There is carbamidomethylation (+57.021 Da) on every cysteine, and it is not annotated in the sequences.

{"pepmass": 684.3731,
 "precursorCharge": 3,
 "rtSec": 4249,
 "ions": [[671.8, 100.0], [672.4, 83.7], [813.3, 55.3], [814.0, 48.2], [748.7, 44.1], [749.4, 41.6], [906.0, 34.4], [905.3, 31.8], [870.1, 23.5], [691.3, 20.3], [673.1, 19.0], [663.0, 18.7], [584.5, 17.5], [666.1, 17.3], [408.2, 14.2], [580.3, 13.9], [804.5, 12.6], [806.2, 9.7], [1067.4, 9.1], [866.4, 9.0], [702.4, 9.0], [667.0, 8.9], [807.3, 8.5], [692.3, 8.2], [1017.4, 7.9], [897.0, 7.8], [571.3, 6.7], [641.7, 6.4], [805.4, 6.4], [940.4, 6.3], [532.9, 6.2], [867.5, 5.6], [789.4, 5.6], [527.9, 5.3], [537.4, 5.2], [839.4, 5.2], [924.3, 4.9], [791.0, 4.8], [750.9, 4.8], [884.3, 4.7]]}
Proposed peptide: QLALETIDINK[Label:13C(6)]DPYFMK[Label:13C(6)] (very strong)
PTMs: a heavy SILAC label on K11 and a heavy SILAC label on K17 | Chemical formula: C81[13C]12H147N21O28S | Monoisotopic mass: 2050.0848 Da | Precursor error: +6.2 ppm | Intensity explained: 50% | Cleavages seen: 9 of 16 | Taxon: Mus musculus | Residues whose order the peaks leave open: Q1-L2, T6-D8, P13-K17
Assigned peaks:
m/z 408.2: b4-H2O
m/z 527.9: y8++
m/z 537.4: b5-H2O
m/z 584.5: y9++
m/z 671.8: b12-H2O++
m/z 691.3: y5
m/z 692.3: y5 M+1
m/z 748.7: y12++
m/z 789.4: y6-NH3
m/z 804.5: y13-H2O++
m/z 806.2: y6
m/z 813.3: y13++
m/z 866.4: b8-H2O
m/z 867.5: b8-H2O M+1
m/z 870.1: y14++
m/z 905.3: y15++
m/z 940.4: y7

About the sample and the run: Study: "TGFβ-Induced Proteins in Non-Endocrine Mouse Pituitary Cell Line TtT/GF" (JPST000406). Derived from Mus musculus. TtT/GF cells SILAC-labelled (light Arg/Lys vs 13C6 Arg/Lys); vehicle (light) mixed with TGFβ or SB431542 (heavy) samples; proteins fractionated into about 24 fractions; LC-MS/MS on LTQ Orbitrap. Sample details: strain: TtT/GF; material: cultured cells; silac mix: vehicle (light) and SB431542 TGFβ receptor I inhibitor (heavy); fraction: fraction 3. The digest was prepared with trypsin. For these measurements the instrument was LTQ Orbitrap. Fragment m/z values are accurate only to about 0.5.